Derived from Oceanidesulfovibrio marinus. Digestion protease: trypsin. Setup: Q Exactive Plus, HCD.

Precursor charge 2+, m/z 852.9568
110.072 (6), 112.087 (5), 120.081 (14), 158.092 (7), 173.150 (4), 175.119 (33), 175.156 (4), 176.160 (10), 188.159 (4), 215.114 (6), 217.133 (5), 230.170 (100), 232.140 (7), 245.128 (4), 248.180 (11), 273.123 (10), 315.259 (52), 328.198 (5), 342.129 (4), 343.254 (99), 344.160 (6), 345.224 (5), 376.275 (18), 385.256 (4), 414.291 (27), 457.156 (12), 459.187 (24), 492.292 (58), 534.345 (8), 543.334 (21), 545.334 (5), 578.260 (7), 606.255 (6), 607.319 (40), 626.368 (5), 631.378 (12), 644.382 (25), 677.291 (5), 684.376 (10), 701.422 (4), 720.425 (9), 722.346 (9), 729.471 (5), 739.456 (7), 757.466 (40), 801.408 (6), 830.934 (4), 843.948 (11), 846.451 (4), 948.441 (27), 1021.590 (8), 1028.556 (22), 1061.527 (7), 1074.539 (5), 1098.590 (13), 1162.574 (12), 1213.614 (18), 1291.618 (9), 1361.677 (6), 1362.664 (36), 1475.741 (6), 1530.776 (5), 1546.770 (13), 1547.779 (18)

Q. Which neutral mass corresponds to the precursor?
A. From (m/z − 1.00728) × 2 we get 1703.899 Da.

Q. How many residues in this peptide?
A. Length: 13 residues.

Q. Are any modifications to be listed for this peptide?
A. Yes, it bears a TMT 6/10/11-plex tag on the N-terminus.

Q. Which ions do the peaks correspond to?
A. 112.087 (immonium R-NH3); 120.081 (immonium F); 158.092 (y1-NH3); 175.119 (y1); 215.114 (y2-NH3); 230.170 (whole tag); 232.140 (y2); 315.259 (a1); 328.198 (y3-NH3); 342.129 (internal PED); 343.254 (b1); 345.224 (y3); 414.291 (b2); 457.156 (internal PEDD); 492.292 (y4); 543.334 (b3); 607.319 (y5); 626.368 (b4-H2O); 644.382 (b4); 722.346 (y6); 729.471 (a5); 739.456 (b5-H2O); 757.466 (b5); 843.948 (p-H2O²⁺); 948.441 (y8); 1061.527 (y9); 1098.590 (b8); 1162.574 (y10); 1213.614 (b9); 1291.618 (y11); 1362.664 (y12); 1530.776 (b12)

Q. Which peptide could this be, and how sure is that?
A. (+229.16)-IAETLPEDDFLGR (99%)

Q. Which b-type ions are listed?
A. b1, b2, b3, b4, b5, b8, b9 and b12.

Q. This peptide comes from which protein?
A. YgeY family selenium metabolism-linked hydrolase (E8L03_05120, A0ABX6NE59), residues 225 to 237 (other genes whose proteins hold it: 1).